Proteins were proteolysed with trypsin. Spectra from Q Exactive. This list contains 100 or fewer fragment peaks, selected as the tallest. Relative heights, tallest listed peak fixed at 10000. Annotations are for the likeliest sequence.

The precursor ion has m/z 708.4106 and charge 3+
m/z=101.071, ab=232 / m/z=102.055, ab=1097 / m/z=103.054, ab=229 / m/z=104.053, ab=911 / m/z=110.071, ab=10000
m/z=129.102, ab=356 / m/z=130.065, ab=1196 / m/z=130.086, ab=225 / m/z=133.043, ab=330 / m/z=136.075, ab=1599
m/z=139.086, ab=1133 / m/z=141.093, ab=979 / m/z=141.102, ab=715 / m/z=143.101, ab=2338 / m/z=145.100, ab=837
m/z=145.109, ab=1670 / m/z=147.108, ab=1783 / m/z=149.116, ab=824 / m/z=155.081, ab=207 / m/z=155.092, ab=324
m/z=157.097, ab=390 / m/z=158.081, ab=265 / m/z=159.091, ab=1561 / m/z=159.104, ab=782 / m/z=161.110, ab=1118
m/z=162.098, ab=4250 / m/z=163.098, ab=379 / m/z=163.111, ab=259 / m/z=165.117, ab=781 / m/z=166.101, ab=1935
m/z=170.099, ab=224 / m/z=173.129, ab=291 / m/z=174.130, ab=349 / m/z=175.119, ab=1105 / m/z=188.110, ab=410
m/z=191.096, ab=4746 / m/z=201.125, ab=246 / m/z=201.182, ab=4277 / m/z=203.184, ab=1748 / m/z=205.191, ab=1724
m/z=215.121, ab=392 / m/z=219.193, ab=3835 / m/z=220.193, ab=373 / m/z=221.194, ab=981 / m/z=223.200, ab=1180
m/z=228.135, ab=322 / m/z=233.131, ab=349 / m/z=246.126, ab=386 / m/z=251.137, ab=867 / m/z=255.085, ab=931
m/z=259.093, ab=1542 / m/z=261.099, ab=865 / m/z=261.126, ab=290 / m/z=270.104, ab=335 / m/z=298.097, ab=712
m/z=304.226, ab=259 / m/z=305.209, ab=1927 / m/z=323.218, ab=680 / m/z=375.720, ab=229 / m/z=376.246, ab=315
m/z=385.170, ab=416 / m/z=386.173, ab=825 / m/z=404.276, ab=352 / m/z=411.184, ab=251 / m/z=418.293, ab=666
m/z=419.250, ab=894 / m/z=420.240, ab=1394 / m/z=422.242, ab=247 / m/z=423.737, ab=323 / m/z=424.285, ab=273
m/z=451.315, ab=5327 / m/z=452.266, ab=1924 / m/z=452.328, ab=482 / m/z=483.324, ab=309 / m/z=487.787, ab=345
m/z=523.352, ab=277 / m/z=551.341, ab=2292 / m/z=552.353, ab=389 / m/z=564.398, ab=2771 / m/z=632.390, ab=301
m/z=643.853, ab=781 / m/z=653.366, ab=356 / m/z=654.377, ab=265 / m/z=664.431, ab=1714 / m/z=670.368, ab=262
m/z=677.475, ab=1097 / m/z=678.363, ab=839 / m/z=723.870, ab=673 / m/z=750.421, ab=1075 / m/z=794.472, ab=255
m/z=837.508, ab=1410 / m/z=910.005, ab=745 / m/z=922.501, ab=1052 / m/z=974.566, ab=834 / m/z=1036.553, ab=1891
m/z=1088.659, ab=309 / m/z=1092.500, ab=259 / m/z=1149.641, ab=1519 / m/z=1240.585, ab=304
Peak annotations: 110.071 (H immonium), 451.315 (y1), 564.398 (y2), 551.341 (b2), 305.209 (cleaved tag), 1036.553 (b6), 664.431 (b3), 1149.641 (b7), 837.508 (y4), 102.055 (E immonium), 677.475 (y3), 922.501 (b5), 419.250 (y4^2), 974.566 (y5), 643.853 (b8^2), 723.870 (b9^2), 487.787 (y5^2), 133.043 (C(cam) immonium), 523.352 (a2), 424.285 (a1)
Shortlist:
1) [+304.2054]-FVIEENLHC[+57.0215]IIK[+304.2054] (near certain, 99%)
Modified residues: an iTRAQ 8-plex tag on the N-terminus, carbamidomethylation on C9 and an iTRAQ 8-plex tag on K12; Formula: C83[13C]14H159N23[15N]2O25S; Precursor mass error: +1.4 ppm; Bond coverage: 9 of 11; Precursor neutral mass: 2122.210 Da; Stretches of unproven order: F1-V2